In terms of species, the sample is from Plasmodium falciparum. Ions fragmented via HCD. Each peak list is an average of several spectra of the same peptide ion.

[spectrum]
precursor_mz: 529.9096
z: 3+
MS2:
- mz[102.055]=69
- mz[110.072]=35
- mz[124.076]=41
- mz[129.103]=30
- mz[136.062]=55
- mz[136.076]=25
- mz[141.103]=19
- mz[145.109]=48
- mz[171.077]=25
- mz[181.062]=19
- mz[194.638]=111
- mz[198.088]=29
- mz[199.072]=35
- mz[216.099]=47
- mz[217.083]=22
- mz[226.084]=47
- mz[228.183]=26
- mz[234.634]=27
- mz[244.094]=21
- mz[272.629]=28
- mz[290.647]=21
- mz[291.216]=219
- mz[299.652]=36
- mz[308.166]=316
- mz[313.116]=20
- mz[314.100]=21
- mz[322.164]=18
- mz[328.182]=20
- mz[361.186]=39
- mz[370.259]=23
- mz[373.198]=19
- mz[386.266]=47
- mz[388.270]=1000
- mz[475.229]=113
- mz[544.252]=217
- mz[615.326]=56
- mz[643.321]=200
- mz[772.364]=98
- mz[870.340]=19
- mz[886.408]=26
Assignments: {"y1 +K(+144.10)": 291.216, "y2 +P": 388.270, "y2++": 194.638, "b2 +(+144.10)-SE": 361.186, "b3 +N": 475.229, "b6 +S(+79.97)VE": 870.340, "y2-H2O": 370.259, "b4-H3PO4": 544.252, "b5-H3PO4": 643.321, "b6-H3PO4": 772.364, "b7-H3PO4": 886.408, "internal NT-H2O": 198.088, "internal TD-H2O": 199.072, "internal NT": 216.099, "internal TD": 217.083, "internal EN-H2O": 226.084, "internal EN": 244.094, "Imm-E": 102.055, "intact tag": 145.109}
Possible sequences: {"(+144.10)-SENS(+79.97)VENTDPK(+144.10)": 0.99}
Modified residues: an iTRAQ 4-plex tag on the N-terminus, phosphorylation on S4 and an iTRAQ 4-plex tag on K11
Chemical formula: C56[13C]6H103N16[15N]2O28P
Monoisotopic mass: 1586.7069 Da
Share of listed intensity explained: 72%
Bond coverage: 5 of 10
Order not fixed by the main ion series: S1-E2, S4-E6, N7-D9